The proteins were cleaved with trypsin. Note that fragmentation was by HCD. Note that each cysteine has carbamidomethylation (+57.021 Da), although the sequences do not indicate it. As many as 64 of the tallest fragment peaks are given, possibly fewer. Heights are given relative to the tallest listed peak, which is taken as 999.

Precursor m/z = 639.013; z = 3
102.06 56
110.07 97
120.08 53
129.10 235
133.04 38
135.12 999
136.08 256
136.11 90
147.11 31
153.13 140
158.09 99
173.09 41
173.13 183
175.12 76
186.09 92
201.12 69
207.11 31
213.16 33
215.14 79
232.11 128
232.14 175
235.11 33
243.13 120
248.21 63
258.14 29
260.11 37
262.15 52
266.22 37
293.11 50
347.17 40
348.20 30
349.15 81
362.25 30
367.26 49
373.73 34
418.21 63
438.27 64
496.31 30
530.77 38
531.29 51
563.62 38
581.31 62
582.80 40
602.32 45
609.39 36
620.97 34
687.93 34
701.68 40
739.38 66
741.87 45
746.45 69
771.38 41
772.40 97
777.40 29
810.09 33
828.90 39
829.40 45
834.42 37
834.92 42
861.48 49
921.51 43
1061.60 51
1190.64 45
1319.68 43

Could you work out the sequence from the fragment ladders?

The neutral mass of the precursor (m/z 639.013, 3+) is 1914.017 Da.

The y ladder begins at 19.018 (water plus a proton) and is read from the C-terminus:
y1 153.13: +134.11 = K(+6.02)
y2 266.22: +113.09 = L/I
y3 367.26: +101.04 = T
y4 496.31: +129.05 = E
y5 609.39: +113.08 = L/I
y6 746.45: +137.06 = H
y7 861.48: +115.03 = D
y9 1061.60: +200.12 = maybe L/I + S, or T + V; order not shown
y10 1190.64: +129.04 = E
y11 1319.68: +129.04 = E
Delta mass, final y ion to intact peptide (MH+): 595.34 = a gap, not read here

b series, read from the N-terminus, beginning at a proton (1.007):
b? 248.21: +247.20 = a gap, not read here
b? 362.25: +114.04 = N

Joining the ladders at b 362.25 and y 1319.68: 234.10 = maybe A + Y, or F + S, or H + P; order not shown

That gives <247.20>N<234.10>EE<200.12>DHLETLK(+6); these steps do not settle the rest. L = Leu or Ile.

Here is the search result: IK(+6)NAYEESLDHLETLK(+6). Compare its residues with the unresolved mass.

247.20 Da is IK(+6), whose residues add up to 247.199.
234.10 Da is AY, whose residues add up to 234.100.
200.12 Da is SL, whose residues add up to 200.116.
Peptide mass: 1914.014 Da (calculated).

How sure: secure, 99%
Annotated peaks: E immonium 102.06 | H immonium 110.07 | y1-H2O 135.12 | Y immonium 136.08 | y1-NH3 136.11 | y1 153.13 | b2 248.21 | y2 266.22 | internal-NAY 349.15 | b3 362.25 | y3 367.26 | y6^2 373.73 | y4 496.31 | y5 609.39 | y12^2 741.87 | y6 746.45 | y13^2 777.40 | y14^2 834.42 | y14^2 isotope 834.92 | y7 861.48 | y9 1061.60 | y10 1190.64 | y11 1319.68